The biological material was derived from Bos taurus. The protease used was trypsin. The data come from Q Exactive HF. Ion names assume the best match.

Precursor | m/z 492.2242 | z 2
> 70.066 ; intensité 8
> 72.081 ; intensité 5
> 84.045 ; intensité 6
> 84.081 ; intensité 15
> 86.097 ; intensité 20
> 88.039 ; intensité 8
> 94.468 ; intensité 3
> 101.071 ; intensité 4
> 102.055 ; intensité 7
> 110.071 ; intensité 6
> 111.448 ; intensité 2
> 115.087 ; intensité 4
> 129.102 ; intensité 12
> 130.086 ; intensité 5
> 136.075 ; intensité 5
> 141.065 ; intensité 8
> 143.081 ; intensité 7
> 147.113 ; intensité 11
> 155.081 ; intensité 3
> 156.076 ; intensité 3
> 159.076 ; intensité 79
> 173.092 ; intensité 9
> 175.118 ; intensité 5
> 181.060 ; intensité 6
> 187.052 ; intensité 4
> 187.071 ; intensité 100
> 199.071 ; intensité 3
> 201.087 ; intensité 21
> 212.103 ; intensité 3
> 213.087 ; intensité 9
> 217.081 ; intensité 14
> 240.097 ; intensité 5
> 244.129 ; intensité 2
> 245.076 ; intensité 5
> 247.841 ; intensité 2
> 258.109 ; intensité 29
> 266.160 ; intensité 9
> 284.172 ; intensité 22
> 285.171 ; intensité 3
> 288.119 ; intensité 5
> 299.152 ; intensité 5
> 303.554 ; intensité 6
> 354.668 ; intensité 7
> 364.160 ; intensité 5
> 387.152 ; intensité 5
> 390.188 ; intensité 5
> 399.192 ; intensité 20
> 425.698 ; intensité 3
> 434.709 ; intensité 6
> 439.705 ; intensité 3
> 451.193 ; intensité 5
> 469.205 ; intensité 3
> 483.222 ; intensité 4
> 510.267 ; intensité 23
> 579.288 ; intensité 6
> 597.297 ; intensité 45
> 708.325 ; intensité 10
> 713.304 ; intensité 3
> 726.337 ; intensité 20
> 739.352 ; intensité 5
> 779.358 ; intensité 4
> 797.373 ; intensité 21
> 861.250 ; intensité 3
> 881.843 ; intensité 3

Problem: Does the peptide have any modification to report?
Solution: No, nothing to report.

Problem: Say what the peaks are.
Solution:
b2 187.07
a2 159.08
y5 597.30
b3 258.11
y4 510.27
y2 284.17
internal-AE 201.09
y7 797.37
y6 726.34
y7(2+) 399.19
imm(K-17) 84.08
internal-ES 217.08
y1-18 129.10
y1 147.11
y6-18 708.33
y2-18 266.16
internal-AE-28 173.09
a1 88.04
imm(P) 70.07
imm(E) 102.06
y6-18(2+) 354.67
internal-AA 143.08
y8(2+) 434.71
imm(H) 110.07
y5-18 579.29
imm(E-18) 84.05
y5(2+) 299.15
y7-18(2+) 390.19
internal-AES 288.12
internal-SPEH 451.19
b4 387.15
y1-17 130.09
internal-PEH 364.16
b3-18 240.10
p-18(2+) 483.22
y7-18 779.36
internal-AA-28 115.09
internal-ES-18 199.07

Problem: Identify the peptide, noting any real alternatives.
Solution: DAAESPEHK
ID confidence: 99%